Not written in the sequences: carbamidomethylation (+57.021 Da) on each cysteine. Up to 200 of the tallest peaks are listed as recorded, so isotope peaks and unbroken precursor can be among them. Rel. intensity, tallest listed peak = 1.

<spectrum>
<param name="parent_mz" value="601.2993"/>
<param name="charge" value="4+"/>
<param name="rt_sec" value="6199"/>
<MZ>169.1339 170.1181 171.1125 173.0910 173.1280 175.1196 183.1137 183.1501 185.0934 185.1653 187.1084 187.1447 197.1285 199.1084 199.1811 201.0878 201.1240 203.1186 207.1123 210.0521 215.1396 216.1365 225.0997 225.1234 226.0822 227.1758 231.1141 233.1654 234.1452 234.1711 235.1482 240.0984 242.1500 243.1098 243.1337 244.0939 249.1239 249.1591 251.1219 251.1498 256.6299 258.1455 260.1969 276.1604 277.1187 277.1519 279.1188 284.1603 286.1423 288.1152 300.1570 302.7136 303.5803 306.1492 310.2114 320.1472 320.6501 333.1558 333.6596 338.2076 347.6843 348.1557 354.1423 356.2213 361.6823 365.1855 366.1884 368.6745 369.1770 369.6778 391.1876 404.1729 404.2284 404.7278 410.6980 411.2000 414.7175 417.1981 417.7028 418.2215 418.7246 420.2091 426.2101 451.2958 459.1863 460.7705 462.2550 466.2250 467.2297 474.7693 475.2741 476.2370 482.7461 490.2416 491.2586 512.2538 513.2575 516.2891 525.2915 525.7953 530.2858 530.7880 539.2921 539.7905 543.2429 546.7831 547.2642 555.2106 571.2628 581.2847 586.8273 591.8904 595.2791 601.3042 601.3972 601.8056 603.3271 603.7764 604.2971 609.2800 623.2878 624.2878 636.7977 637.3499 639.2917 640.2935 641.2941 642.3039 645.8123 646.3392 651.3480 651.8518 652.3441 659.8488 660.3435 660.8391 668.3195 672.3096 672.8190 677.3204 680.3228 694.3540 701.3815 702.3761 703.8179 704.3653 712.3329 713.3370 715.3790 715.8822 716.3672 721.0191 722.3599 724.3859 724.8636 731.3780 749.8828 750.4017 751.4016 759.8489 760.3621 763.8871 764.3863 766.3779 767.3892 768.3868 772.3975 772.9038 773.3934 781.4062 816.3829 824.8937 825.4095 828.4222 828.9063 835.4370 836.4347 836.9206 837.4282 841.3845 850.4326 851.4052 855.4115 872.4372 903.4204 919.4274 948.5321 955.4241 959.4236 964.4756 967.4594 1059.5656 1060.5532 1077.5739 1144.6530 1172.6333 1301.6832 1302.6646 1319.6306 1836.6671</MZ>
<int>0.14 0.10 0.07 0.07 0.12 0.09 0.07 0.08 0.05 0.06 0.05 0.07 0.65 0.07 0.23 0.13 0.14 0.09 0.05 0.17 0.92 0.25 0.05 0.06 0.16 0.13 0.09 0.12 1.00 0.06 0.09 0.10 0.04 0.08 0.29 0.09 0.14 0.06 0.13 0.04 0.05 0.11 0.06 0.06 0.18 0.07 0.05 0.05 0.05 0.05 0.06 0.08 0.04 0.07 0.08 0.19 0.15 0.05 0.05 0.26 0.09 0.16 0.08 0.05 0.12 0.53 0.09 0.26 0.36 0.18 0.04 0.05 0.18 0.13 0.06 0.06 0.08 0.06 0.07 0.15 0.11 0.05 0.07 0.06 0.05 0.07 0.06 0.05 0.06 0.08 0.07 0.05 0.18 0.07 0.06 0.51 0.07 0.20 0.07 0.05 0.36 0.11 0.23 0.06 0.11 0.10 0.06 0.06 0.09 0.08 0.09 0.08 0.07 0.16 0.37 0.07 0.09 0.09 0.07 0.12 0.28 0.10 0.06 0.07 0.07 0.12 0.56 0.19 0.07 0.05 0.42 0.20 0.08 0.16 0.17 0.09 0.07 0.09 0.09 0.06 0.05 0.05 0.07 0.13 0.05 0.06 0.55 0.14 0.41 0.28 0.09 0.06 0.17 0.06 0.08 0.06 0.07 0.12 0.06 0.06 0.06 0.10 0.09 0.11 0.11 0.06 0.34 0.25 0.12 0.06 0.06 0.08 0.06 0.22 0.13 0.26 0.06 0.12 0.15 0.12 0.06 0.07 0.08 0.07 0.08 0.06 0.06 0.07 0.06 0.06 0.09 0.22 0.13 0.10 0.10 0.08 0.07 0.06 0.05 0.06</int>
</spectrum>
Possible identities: {"EILLEERGHLEQNEAEFMSK": "90%"}
Modified residues: none
Calculated mass: 2401.1584 Da
Error: +4.0 ppm
Bonds covered: 11 of 19
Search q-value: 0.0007
Organism: Caenorhabditis elegans
Neutral mass: 2401.168 Da
Order not fixed by the main ion series: E1-I2, L4-H9, L10-E11, S19-K20
Labelled peaks:
mz,ion
234.15,y2
215.14,a2
641.29,y5
712.33,y6
365.19,y3
512.25,y4
651.35,b11-18^2
715.38,b12-18^2
530.29,b9-18^2
772.40,b13-18^2
243.13,b2
715.88,b12-18^2 13C
623.29,y5-18
338.21,b3-18
216.14,y2-18
772.90,b13-18^2 13C
539.29,b9^2
199.18,internal-IL-28
1059.57,b9-18
651.85,b11-18^2 13C
277.12,internal-EF
660.34,b11^2
226.08,internal-NE-18
348.16,y3-17
837.43,b14-18^2 13C
713.34,y6 13C
249.12,internal-EF-28
251.12,internal-FM-28
227.18,internal-IL
201.09,internal-EA
1060.55,b9-17
841.38,y7
836.92,b14-18^2
530.79,b9-18^2 13C
1077.57,b9
624.29,y5-18 13C
235.15,y2 13C
366.19,y3 13C
586.83,b10-18^2
244.09,internal-NE
660.84,b11^2 13C
1172.63,b10-18
243.11,internal-QN
955.42,y8
513.26,y4 13C
1301.68,b11-18
173.09,internal-EA-28
872.44,b15-18^2
539.79,b9^2 13C
225.12,b2-18
1302.66,b11-17
781.41,b13^2
724.39,b12^2
451.30,b4-18
356.22,b3
279.12,internal-FM
256.63,y4^2
251.15,internal-HL

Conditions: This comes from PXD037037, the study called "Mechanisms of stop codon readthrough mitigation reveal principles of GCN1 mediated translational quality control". The study's record names Caenorhabditis elegans and Homo sapiens. Enzymatic digestion was performed using trypsin. Spectra from Q Exactive HF, fragmentation method HCD.